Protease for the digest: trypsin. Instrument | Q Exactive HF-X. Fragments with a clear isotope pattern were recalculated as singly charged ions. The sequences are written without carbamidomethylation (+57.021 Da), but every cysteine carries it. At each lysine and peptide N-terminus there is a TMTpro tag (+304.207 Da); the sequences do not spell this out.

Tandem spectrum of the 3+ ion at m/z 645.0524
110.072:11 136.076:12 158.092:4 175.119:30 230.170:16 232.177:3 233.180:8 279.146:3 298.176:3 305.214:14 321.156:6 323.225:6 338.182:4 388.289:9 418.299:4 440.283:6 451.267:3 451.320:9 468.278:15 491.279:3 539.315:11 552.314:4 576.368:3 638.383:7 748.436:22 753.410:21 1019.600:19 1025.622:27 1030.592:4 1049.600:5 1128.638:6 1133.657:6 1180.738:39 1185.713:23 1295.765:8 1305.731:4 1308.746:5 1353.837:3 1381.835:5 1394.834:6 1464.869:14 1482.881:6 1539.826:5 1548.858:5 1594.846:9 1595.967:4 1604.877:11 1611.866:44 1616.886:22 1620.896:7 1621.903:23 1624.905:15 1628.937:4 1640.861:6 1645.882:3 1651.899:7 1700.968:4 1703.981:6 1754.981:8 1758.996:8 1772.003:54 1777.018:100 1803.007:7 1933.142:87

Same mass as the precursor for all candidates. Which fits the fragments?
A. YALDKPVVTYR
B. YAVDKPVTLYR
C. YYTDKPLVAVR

Option B, YAVDKPVTLYR. Matches (b and y ions) = 7 for A, 16 for B and 3 for C.

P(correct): 0.99
Annotated peaks: Y immonium at 136.076, y1-NH3 at 158.092, y1 at 175.119, int(PVT) at 298.176, intact tag at 305.214, y2-NH3 at 321.156, y2 at 338.182, a1 at 440.283, y3 at 451.267, b1 at 468.278, b2 at 539.315, y4 at 552.314, b3 at 638.383, y6 at 748.436, b4 at 753.410, y7 at 1180.738, b5 at 1185.713, y8 at 1295.765, a7 at 1353.837, b7 at 1381.835, y9 at 1394.834, b8-H2O at 1464.869, b8 at 1482.881, b9 at 1595.967, precursor at 1933.142